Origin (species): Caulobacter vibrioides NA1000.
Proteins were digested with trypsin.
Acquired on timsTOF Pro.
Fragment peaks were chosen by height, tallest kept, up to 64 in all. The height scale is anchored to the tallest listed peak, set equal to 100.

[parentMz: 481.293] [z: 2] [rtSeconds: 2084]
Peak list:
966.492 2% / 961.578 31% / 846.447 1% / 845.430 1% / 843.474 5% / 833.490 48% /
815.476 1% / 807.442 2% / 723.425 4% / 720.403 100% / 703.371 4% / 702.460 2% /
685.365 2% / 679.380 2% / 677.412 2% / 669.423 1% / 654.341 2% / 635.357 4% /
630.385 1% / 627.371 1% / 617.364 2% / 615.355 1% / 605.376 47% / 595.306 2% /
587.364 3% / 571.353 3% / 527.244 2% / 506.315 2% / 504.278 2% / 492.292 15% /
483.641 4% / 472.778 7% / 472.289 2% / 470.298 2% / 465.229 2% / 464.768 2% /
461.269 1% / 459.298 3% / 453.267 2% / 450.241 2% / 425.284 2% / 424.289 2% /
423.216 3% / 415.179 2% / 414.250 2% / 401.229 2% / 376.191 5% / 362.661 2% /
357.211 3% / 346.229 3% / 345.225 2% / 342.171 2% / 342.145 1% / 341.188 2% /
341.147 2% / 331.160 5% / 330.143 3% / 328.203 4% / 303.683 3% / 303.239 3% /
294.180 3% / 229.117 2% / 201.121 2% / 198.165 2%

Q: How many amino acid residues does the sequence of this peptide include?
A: Length: 8 residues.

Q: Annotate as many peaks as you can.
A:
y3	345.225
y4	492.292
y5	605.376
y6	720.403
y7	833.490
b3	357.211
b4	470.298
b5	617.364
y6-NH3	703.371
y7-H2O	815.476
b4-NH3	453.267
precursor-H2O++	472.289
precursor-NH3++	472.778
precursor	961.578
int ID-CO	201.121
int ID	229.117

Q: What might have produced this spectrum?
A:
- KIDLFLGR (almost certain)

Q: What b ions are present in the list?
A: b3, b4 and b5.

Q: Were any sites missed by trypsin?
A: Missed sites: 1, after K1.

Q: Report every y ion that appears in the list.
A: y3, y4, y5, y6 and y7.